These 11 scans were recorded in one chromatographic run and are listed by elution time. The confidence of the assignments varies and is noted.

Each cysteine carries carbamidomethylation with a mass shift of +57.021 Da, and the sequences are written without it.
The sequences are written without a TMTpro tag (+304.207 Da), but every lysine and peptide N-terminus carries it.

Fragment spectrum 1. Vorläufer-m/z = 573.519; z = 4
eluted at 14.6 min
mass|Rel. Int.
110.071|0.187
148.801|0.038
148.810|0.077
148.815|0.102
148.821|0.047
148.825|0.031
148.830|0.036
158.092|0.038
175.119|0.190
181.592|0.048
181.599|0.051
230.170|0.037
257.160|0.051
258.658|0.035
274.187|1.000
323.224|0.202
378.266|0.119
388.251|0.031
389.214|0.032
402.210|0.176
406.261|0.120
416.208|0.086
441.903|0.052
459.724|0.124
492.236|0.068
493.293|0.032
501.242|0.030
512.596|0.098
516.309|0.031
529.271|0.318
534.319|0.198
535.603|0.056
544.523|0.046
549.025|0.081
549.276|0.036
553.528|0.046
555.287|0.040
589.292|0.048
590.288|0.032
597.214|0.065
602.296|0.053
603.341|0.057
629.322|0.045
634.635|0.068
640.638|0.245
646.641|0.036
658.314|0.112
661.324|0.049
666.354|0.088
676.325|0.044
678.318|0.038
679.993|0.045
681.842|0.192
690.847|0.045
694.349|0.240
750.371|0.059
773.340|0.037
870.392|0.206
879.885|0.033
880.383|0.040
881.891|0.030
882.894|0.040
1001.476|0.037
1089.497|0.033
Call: VM(+15.99)HTQCHSTPDSAEDVR with an M+1 precursor
Reliability: 80%
Assigned peaks: 110.071 [imm H], 158.092 [y1-NH3+], 175.119 [y1+], 257.160 [y2-NH3+], 274.187 [y2+], 389.214 [y3+], 589.292 [y5+], 658.314 [y6-H2O+], 676.325 [y6+], 773.340 [y7-H2O+], 870.392 [y8-H2O+]

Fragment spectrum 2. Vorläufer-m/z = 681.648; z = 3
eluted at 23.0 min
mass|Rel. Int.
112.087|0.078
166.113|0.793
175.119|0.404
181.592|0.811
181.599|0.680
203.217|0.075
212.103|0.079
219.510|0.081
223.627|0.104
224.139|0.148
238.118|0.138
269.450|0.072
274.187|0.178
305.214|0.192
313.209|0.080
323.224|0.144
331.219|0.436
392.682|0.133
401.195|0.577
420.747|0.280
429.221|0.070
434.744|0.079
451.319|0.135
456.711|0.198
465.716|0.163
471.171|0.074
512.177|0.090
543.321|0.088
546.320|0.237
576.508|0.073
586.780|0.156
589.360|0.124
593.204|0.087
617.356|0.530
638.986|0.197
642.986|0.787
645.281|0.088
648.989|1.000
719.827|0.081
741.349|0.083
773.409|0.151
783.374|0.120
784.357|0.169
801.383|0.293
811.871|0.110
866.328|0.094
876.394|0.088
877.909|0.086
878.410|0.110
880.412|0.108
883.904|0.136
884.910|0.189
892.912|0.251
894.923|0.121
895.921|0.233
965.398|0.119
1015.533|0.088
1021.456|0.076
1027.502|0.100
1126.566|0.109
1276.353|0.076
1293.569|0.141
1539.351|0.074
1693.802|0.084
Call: PSGASS(+79.97)LEEPEEDRR
Reliability: 75%
Other candidates: PSGAS(+79.97)SLEEPEEDRR [20%]
Species: Mus musculus
Assigned peaks for the first candidate: 112.087 [imm R-NH3], 166.113 [y2++], 175.119 [y1+], 223.627 [y3++], 305.214 [intact tag], 313.209 [y2-H2O+], 331.219 [y2+], 392.682 [y6-NH3++], 401.195 [y6++], 429.221 [y3-NH3+], 456.711 [y7-H2O++], 465.716 [y7++], 471.171 [int. PEED], 546.320 [b3+], 586.780 [y9++], 589.360 [a4+], 617.356 [b4+], 648.989 [precursor-H3PO4+++], 773.409 [b6-H3PO4+], 783.374 [y6-H2O+], 784.357 [y6-NH3+], 801.383 [y6+], 1015.533 [b8-H3PO4+]

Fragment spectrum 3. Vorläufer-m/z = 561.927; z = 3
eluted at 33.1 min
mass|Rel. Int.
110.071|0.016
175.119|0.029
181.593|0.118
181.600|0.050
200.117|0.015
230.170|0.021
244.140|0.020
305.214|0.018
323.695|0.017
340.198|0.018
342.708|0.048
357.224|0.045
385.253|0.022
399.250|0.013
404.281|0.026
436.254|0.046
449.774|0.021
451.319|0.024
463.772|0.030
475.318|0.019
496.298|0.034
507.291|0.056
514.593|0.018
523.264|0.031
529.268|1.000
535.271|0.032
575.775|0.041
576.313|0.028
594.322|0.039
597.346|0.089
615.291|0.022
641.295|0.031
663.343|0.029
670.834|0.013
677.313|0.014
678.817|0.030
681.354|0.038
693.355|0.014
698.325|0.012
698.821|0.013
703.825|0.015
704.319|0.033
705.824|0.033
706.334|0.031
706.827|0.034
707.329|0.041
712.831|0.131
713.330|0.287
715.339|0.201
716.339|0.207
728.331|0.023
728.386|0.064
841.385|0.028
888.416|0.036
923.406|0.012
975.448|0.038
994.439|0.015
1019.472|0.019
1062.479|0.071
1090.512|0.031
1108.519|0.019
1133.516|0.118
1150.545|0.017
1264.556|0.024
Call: MASSCMTRLS(+79.97)R
Reliability: 95%
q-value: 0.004
Species: Mus musculus
Termini: one end was not made by the enzyme
Order not fixed by the main ion series: M6-R8, L9-S10
Assigned peaks: 175.119 [y1+], 244.140 [y2-H3PO4+], 305.214 [intact tag], 357.224 [y3-H3PO4+], 436.254 [b1+], 507.291 [b2+], 529.268 [precursor-H3PO4+++], 575.775 [y10-H3PO4++], 576.313 [b3-H2O+], 594.322 [b3+], 615.291 [b8++], 663.343 [b4-H2O+], 681.354 [b4+], 841.385 [b5+], 1150.545 [y10-H3PO4+]

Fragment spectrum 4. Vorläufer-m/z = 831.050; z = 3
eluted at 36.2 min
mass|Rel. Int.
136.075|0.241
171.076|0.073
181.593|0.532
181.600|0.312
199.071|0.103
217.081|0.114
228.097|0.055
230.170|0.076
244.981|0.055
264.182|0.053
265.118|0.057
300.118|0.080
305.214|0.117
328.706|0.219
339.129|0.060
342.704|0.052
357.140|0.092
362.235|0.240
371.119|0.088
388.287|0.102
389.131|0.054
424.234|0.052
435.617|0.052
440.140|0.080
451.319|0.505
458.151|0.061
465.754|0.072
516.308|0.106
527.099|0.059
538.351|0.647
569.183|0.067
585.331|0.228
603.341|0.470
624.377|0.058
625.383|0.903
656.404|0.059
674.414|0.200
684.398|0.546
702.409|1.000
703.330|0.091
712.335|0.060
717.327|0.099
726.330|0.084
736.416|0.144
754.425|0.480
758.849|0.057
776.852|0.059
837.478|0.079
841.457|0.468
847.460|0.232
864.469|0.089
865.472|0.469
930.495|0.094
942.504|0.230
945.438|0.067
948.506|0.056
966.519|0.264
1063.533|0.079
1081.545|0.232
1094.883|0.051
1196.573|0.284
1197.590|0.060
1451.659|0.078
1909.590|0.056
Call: GPGSVYTDDGS(+79.97)ETSESSK
Reliability: 99%
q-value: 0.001
Species: Mus musculus
Order not fixed by the main ion series: P2-G3, G10-E12
Assigned peaks: 136.075 [imm Y], 199.071 [int. TD-H2O], 217.081 [int. TD], 265.118 [int. YT], 305.214 [intact tag], 362.235 [b1+], 389.131 [int. TDDG], 451.319 [y1+], 516.308 [b3+], 538.351 [y2+], 585.331 [b4-H2O+], 603.341 [b4+], 625.383 [y3+], 674.414 [a5+], 684.398 [b5-H2O+], 702.409 [b5+], 736.416 [y4-H2O+], 754.425 [y4+], 837.478 [a6+], 841.457 [y5+], 847.460 [b6-H2O+], 865.472 [b6+], 942.504 [y6+], 948.506 [b7-H2O+], 966.519 [b7+], 1063.533 [b8-H2O+], 1081.545 [b8+], 1196.573 [b9+], 1197.590 [y9-H3PO4+], 1451.659 [b12-H3PO4+]

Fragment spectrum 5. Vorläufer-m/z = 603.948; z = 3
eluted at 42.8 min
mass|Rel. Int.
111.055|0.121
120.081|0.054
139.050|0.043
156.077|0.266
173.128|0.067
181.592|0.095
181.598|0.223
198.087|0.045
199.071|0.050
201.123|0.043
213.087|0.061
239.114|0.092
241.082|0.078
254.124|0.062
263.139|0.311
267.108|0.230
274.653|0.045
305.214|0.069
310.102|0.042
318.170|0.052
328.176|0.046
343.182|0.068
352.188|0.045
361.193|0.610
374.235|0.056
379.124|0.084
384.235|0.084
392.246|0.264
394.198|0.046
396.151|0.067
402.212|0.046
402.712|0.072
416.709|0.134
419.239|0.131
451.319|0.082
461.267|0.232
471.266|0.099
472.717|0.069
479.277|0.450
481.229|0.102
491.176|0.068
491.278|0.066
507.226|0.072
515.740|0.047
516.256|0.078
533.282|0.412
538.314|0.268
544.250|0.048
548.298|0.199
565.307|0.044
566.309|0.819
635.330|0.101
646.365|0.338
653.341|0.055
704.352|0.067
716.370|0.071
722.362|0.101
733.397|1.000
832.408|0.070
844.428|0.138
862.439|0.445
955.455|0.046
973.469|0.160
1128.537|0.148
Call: SSSSS(+79.97)QESLNRPF
Reliability: 80%
Other candidates: SSSS(+79.97)SQESLNRPF [15%]
Species: Mus musculus
Assigned peaks for the first candidate: 120.081 [imm F], 173.128 [int. SL-CO], 201.123 [int. SL], 263.139 [y2+], 305.214 [intact tag], 384.235 [int. LNR], 392.246 [b1+], 402.212 [y3-NH3+], 419.239 [y3+], 461.267 [b2-H2O+], 471.266 [int. SLNR], 479.277 [b2+], 516.256 [y4-NH3+], 533.282 [y4+], 538.314 [a3+], 548.298 [b3-H2O+], 566.309 [b3+], 635.330 [b4-H2O+], 646.365 [y5+], 653.341 [b4+], 716.370 [y6-NH3+], 722.362 [b5-H3PO4+], 733.397 [y6+], 844.428 [y7-H2O+], 862.439 [y7+], 973.469 [y8-NH3+]

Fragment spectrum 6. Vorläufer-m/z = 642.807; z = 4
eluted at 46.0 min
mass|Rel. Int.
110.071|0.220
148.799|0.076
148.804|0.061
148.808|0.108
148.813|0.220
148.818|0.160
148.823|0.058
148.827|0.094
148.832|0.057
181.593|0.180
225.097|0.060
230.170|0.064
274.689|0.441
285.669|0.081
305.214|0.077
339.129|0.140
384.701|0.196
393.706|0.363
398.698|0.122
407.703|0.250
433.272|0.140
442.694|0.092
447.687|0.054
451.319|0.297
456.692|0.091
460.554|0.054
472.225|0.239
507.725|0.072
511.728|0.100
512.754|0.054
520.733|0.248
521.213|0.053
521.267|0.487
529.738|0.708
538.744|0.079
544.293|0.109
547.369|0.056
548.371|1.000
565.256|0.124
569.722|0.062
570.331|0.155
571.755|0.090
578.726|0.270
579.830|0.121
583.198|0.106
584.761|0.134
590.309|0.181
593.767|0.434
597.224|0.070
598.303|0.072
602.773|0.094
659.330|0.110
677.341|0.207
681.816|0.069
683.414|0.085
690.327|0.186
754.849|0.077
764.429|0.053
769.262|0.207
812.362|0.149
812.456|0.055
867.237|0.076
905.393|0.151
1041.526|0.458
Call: QHLENDPGS(+79.97)N(+0.98)EDADIPK
Reliability: 90%
Species: Mus musculus
Order not fixed by the main ion series: N5-D6, P7-G8, S9-I15
Assigned peaks: 110.071 [imm H], 274.689 [y2++], 285.669 [b2++], 305.214 [intact tag], 433.272 [b1+], 451.319 [y1+], 512.754 [b6-NH3++], 521.267 [b6++], 548.371 [y2+], 570.331 [b2+], 598.303 [b8++], 683.414 [b3+], 690.327 [b10-H3PO4++], 754.849 [b11-H3PO4++], 812.362 [b12-H3PO4++], 812.456 [b4+], 905.393 [b14-H3PO4++], 1041.526 [b6+]

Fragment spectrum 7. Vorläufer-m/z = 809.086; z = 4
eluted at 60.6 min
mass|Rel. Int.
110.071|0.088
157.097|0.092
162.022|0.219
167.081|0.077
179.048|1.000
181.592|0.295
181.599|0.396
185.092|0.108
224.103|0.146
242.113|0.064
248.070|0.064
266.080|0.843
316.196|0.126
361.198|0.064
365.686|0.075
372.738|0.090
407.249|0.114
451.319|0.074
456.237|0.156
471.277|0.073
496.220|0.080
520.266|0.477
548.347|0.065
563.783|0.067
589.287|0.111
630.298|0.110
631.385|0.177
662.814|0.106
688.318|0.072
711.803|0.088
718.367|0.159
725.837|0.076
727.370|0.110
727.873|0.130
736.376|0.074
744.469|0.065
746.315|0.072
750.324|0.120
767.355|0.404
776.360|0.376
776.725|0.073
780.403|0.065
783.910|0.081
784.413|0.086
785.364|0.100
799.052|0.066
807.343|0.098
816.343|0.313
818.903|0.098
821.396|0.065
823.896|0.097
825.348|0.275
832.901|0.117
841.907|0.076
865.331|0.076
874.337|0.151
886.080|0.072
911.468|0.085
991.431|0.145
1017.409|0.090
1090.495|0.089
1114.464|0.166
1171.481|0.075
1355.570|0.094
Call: SRT(+79.97)LS(+79.97)QSS(+79.97)ESGTLPSGPPGHTMEVSC
Reliability: 55%
Other candidates: SRT(+79.97)LS(+79.97)QSSES(+79.97)GTLPSGPPGHTMEVSC [10%]; SRT(+79.97)LS(+79.97)QS(+79.97)SESGTLPSGPPGHTMEVSC [10%]; S(+79.97)RTLS(+79.97)QSS(+79.97)ESGTLPSGPPGHTMEVSC [5%]
Species: Mus musculus
Assigned peaks for the first candidate: 110.071 [imm H], 157.097 [int. PS-CO], 167.081 [int. PS-H2O], 179.048 [y1+], 185.092 [int. PS], 224.103 [int. PSG-H2O], 242.113 [int. PSG], 248.070 [y2-H2O+], 266.080 [y2+], 316.196 [b3-H3PO4++], 372.738 [b4-H3PO4++], 456.237 [b5-H3PO4++], 496.220 [b5-H2O++], 520.266 [b6-H3PO4++], 548.347 [b2+], 563.783 [b7-H3PO4++], 631.385 [b3-H3PO4+], 711.803 [b9-H3PO4++], 744.469 [b4-H3PO4+], 874.337 [b12-H2O++], 911.468 [b5-H3PO4+], 991.431 [b5-H2O+], 1017.409 [y9+], 1114.464 [y10+], 1171.481 [y11+], 1355.570 [y13+]

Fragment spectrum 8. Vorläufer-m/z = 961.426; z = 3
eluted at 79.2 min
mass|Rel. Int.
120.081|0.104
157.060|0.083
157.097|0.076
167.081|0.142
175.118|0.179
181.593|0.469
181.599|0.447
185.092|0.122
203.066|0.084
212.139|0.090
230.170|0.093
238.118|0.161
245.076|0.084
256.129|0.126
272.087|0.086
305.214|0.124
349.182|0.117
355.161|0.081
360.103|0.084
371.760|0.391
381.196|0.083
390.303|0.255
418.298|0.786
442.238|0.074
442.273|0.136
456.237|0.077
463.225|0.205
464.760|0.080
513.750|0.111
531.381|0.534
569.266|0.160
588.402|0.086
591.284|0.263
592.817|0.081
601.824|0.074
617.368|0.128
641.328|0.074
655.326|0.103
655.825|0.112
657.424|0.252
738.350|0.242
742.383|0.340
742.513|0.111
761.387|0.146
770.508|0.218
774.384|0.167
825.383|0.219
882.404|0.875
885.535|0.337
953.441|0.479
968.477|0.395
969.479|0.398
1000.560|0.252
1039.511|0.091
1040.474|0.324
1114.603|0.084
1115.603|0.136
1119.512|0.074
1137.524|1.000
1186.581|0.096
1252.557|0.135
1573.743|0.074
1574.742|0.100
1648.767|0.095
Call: ILGS(+79.97)LDDNSSDEDPSAGSFQNSSR
Reliability: 99%
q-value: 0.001
Species: Mus musculus
Termini: one end was not made by the enzyme
Order not fixed by the main ion series: S4-E12
Assigned peaks: 120.081 [imm F], 157.097 [int. PS-CO], 167.081 [int. PS-H2O], 175.118 [y1+], 185.092 [int. PS], 203.066 [int. SD], 238.118 [int. PSA-H2O], 245.076 [int. DE], 256.129 [int. PSA], 305.214 [intact tag], 349.182 [y3+], 360.103 [int. DED], 390.303 [a1+], 418.298 [b1+], 463.225 [y4+], 531.381 [b2+], 569.266 [y11++], 588.402 [b3+], 591.284 [y5+], 657.424 [b4-H3PO4+], 738.350 [y6+], 770.508 [b5-H3PO4+], 825.383 [y7+], 882.404 [y8+], 885.535 [b6-H3PO4+], 953.441 [y9+], 1000.560 [b7-H3PO4+], 1040.474 [y10+], 1114.603 [b8-H3PO4+], 1119.512 [y11-H2O+], 1137.524 [y11+], 1252.557 [y12+]

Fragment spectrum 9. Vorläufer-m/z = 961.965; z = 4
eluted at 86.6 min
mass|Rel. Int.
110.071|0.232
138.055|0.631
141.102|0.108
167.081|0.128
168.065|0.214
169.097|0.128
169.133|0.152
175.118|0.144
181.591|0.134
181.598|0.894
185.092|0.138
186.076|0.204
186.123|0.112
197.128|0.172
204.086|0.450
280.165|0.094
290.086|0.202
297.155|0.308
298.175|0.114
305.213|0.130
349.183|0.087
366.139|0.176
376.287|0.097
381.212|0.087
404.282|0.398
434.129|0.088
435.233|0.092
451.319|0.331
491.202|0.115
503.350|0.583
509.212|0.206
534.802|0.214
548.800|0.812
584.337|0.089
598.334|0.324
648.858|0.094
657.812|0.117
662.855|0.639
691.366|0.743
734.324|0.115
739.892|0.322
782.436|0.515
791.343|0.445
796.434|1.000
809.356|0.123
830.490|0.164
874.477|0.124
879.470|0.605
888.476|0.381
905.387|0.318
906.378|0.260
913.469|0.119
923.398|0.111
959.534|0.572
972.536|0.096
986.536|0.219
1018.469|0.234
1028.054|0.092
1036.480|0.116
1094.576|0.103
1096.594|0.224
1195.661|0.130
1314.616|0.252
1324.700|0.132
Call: VVPTEEHVEGPLPSPVTNGTSPAQLNGGS(+79.97)VCSSR with an M+1 precursor
Reliability: 90%
Species: Mus musculus
Order not fixed by the main ion series: P3-E5, P13-S14, P15-V16, T17-V30
Assigned peaks: 110.071 [imm H], 141.102 [int. PA-CO], 167.081 [int. PS-H2O], 169.097 [int. PA], 169.133 [int. VP-CO], 175.118 [y1+], 185.092 [int. PS], 197.128 [int. VP], 280.165 [int. VPT-H2O], 297.155 [int. PAQ], 298.175 [int. VPT], 305.213 [intact tag], 349.183 [y3+], 376.287 [a1+], 381.212 [int. PSPV], 404.282 [b1+], 491.202 [y4-H2O+], 503.350 [b2+], 509.212 [y4+], 548.800 [b7++], 598.334 [b8++], 657.812 [y13-H3PO4++], 662.855 [b9++], 691.366 [b10++], 734.324 [y7-H3PO4+], 739.892 [b11++], 791.343 [y8-H3PO4+], 796.434 [b12++], 830.490 [b5+], 879.470 [b14-H2O++], 888.476 [b14++], 905.387 [y9-H3PO4+], 959.534 [b6+], 986.536 [b16++], 1018.469 [y10-H3PO4+], 1028.054 [b17-H2O++], 1096.594 [b7+], 1195.661 [b8+], 1314.616 [y13-H3PO4+], 1324.700 [b9+]

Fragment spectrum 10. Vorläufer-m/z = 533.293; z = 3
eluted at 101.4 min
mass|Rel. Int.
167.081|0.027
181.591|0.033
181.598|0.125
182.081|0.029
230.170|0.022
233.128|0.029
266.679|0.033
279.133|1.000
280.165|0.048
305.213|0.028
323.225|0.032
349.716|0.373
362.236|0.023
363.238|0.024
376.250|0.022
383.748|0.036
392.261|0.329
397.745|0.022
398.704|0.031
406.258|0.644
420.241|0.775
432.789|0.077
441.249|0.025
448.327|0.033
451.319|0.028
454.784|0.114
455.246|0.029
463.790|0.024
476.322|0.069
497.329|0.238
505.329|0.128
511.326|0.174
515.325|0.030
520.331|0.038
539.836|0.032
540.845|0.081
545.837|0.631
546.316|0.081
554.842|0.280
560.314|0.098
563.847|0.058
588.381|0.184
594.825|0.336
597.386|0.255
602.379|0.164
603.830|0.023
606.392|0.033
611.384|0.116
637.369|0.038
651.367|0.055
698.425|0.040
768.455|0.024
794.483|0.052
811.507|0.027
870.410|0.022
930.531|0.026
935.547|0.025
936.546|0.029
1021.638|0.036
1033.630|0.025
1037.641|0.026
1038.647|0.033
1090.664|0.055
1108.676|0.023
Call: ARPS(+79.97)LPLSLPY
Reliability: 99%
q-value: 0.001
Species: Mus musculus
Termini: one end was not made by the enzyme
Order not fixed by the main ion series: P3-S4, P6-L7
Assigned peaks: 182.081 [y1+], 266.679 [b2++], 279.133 [y2+], 305.213 [intact tag], 349.716 [b4-H3PO4++], 376.250 [b1+], 398.704 [b4++], 406.258 [b5-H3PO4++], 454.784 [b6-H3PO4++], 455.246 [b5++], 511.326 [b7-H3PO4++], 515.325 [b2-NH3+], 554.842 [b8-H3PO4++], 560.314 [b7++], 594.825 [b8-H2O++], 603.830 [b8++], 651.367 [b9-H2O++], 698.425 [b4-H3PO4+], 811.507 [b5-H3PO4+], 1021.638 [b7-H3PO4+], 1108.676 [b8-H3PO4+]

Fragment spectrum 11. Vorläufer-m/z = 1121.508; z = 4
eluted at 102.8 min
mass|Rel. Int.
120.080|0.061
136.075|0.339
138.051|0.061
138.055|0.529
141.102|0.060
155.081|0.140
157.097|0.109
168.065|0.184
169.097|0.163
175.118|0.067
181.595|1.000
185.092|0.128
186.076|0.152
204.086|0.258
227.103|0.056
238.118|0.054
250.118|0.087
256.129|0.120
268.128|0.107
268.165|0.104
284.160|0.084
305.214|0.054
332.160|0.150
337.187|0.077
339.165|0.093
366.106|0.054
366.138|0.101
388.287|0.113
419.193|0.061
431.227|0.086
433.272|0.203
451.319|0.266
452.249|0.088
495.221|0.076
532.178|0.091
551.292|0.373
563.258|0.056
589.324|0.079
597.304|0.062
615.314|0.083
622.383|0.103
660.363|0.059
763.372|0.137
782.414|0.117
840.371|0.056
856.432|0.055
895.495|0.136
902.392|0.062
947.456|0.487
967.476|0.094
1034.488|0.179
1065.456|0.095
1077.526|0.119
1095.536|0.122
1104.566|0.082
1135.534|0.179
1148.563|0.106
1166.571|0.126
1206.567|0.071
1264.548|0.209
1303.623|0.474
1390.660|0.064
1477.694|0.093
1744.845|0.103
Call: QS(+79.97)SASGYQAPSTPSFPVS(+79.97)PAYYPGLSSPATSPSPDSAAFR with an M+1 precursor
Reliability: 15%
Other candidates: QSS(+79.97)ASGYQAPSTPSFPVS(+79.97)PAYYPGLSSPATSPSPDSAAFR with an M+1 precursor [15%]; QS(+79.97)SASGYQAPST(+79.97)PSFPVSPAYYPGLSSPATSPSPDSAAFR with an M+1 precursor [10%]; QSS(+79.97)ASGYQAPST(+79.97)PSFPVSPAYYPGLSSPATSPSPDSAAFR with an M+1 precursor [10%]
Assigned peaks for the first candidate: 120.080 [imm F], 136.075 [imm Y], 175.118 [y1+], 238.118 [int. APS-H2O], 256.129 [int. APS], 268.165 [int. PGL], 305.214 [intact tag], 332.160 [int. PSF], 431.227 [int. SFPV], 433.272 [b1+], 495.221 [int. PAYY], 551.292 [y5+], 589.324 [b3-H3PO4+], 660.363 [b4-H3PO4+], 763.372 [y7+], 902.392 [b6+], 947.456 [y9+], 967.476 [b7-H3PO4+], 1034.488 [y10+], 1065.456 [b7+], 1095.536 [b8-H3PO4+], 1135.534 [y11+], 1166.571 [b9-H3PO4+], 1206.567 [y12+], 1264.548 [b9+], 1303.623 [y13+], 1390.660 [y14+], 1477.694 [y15+], 1744.845 [y18+]

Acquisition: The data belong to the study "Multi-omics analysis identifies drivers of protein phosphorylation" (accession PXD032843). The specimen is from Mus musculus. Experimental condition: strain: Collaborative Cross strains (mixed in multiplex); material: heart; treatment: fasted 6 hours; extract: Fe-NTA phosphopeptide enrichment; multiplexed samples: male and female mice of 58 Collaborative Cross strains plus pooled reference. Proteolysis: trypsin. Fragment ions were generated by HCD.